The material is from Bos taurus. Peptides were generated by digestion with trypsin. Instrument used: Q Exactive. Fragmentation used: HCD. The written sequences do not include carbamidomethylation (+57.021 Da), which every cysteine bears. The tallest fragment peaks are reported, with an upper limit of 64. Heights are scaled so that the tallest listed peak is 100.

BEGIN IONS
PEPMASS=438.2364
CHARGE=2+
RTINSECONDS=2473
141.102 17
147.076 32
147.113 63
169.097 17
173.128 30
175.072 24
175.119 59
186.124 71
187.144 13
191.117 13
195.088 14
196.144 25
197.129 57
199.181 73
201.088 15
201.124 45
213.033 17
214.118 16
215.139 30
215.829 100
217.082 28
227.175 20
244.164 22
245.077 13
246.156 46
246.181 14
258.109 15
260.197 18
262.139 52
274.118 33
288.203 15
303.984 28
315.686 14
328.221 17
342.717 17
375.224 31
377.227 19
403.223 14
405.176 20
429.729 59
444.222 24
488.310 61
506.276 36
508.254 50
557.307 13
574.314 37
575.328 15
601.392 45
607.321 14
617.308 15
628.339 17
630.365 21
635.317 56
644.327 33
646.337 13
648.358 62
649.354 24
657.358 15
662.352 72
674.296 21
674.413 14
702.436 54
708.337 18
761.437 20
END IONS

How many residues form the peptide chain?
The peptide is 8 residues long.

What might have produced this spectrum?
NVMAEALK
Estimated confidence: fairly high, 95%
Other candidates: n/a

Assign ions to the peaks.
y1 147.113
a2 186.124
b2 214.118
y2 260.197
y6 662.352

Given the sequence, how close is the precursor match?
0.0 ppm, based on a calculated m/z of 438.2364.

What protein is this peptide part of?
Lysophosphatidylcholine acyltransferase 2 (LPCAT2, E1B770), residues 294 to 301.